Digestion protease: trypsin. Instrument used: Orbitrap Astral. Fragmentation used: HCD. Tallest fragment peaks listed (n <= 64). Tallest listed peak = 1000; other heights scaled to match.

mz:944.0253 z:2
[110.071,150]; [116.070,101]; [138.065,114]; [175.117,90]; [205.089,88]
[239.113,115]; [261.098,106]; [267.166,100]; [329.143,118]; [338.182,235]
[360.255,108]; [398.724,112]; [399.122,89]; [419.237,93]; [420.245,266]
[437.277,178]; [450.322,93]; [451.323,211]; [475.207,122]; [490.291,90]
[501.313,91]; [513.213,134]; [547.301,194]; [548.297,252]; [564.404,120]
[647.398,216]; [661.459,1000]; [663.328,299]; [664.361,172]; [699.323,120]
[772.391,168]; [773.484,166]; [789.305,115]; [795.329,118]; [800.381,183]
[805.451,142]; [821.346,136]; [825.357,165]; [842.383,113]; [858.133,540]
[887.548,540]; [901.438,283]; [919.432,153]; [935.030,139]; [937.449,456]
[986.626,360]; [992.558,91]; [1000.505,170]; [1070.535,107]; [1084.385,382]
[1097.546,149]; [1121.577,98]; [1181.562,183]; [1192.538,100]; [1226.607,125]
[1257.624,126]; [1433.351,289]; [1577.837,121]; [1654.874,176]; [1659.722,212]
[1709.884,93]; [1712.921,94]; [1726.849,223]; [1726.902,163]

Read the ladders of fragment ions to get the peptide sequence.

Neutral mass 1886.036 Da (precursor m/z 944.0253, 2+).

y ladder from the C-terminus, baseline water + proton = 19.018:
y1 451.323: +432.305 = K(+304.21)
y2 564.404: +113.081 = L/I
y3 661.459: +97.055 = P
y5 887.548: +226.089 = a mass that would fit E + P
y6 986.626: +99.078 = V
Last y -> MH+ (whole peptide): 900.42 = an open gap

In the b series, reading runs from the N-terminus and begins at a proton (1.007):
b1 420.245: +419.238 = D with the terminal +304.21
b2 548.297: +128.052 = Q
b3 663.328: +115.031 = D
b4 800.381: +137.053 = H
b5 901.438: +101.057 = T
b6 1000.505: +99.067 = V
b7 1097.546: +97.041 = P
b8 1226.607: +129.061 = E
MH+ minus water minus the last b ion: 642.43 = an open gap

Sequence matched: (tmtpro)-DQDHTVPEPLK(tmtpro) (theoretical mass 1886.039 Da). The masses do not tell L from I, so that choice is not read from the ladders.

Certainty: almost certain
Marked peaks:
110.071 → imm(H)
338.182 → int(HTV)
420.245 → b1
451.323 → y1
548.297 → b2
564.404 → y2
661.459 → y3
663.328 → b3
772.391 → a4
773.484 → y4-NH3
800.381 → b4
887.548 → y5
901.438 → b5
935.030 → prec-H2O^2
986.626 → y6
1000.505 → b6
1097.546 → b7
1226.607 → b8